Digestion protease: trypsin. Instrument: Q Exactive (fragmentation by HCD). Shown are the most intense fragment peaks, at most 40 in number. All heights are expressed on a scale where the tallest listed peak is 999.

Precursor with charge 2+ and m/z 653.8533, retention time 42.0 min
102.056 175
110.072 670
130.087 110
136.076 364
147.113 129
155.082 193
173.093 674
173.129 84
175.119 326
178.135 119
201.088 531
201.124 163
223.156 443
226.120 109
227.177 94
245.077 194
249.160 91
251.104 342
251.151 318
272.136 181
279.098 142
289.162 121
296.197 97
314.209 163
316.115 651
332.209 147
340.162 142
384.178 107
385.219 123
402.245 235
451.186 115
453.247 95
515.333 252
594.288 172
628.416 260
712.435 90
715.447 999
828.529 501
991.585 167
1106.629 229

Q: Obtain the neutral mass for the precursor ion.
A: The m/z less the proton mass (1.00728), all multiplied by 2, is 1305.692 Da.

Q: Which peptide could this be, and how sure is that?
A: AEDYLSLILNR
Posterior probability: 0.99
Competing matches: none close

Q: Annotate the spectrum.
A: {"y1": 175.119, "y2": 289.162, "y3": 402.245, "y4": 515.333, "y5": 628.416, "y6": 715.447, "y7": 828.529, "y8": 991.585, "y9": 1106.629, "b2": 201.088, "b3": 316.115, "y2-NH3": 272.136, "y3-NH3": 385.219, "a2": 173.093, "int(LS-CO)": 173.129, "int(LS)": 201.124, "int(LI)": 227.177, "int(ED)": 245.077, "int(DY-CO)": 251.104, "int(DY)": 279.098, "int(LSL-H2O)": 296.197, "int(LSL)": 314.209, "Imm-E": 102.056, "Imm-Y": 136.076}

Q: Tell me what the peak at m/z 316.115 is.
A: The signal at m/z 316.115 is annotated b3: the first 3 residues (AED), charge 1+.

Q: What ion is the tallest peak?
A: Peak at m/z 715.447, assigned y6: the last 6 residues (SLILNR), charge 1+.

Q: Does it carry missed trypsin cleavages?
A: Zero missed sites.

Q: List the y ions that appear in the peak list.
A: y1, y2, y3, y4, y5, y6, y7, y8 and y9.